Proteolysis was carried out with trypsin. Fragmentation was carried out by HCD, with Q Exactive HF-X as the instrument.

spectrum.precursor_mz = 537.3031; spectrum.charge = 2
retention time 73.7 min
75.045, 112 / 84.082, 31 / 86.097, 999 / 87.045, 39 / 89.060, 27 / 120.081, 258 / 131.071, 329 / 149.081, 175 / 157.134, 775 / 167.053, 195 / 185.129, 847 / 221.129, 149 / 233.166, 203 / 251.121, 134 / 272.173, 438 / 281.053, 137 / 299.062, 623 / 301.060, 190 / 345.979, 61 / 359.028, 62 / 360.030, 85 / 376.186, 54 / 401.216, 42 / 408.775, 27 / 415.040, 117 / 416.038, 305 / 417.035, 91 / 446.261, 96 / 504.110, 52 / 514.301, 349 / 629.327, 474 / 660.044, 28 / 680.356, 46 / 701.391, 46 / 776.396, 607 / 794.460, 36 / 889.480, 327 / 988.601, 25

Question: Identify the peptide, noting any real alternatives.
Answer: ALLFDLEPR
How sure: 99%
Close rivals: none

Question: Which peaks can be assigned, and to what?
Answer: 272.173 = y2, 401.216 = y3, 514.301 = y4, 629.327 = y5, 776.396 = y6, 889.480 = y7, 185.129 = b2, 157.134 = a2, 376.186 = internal LFD, 86.097 = L/I immonium, 120.081 = F immonium

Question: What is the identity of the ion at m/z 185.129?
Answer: m/z 185.129 is identified as b2, representing the first 2 residues (AL), charge 1+.

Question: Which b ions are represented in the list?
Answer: b2.

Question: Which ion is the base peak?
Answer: m/z 86.097 is assigned as L/I immonium, that is, the immonium ion of leucine or isoleucine.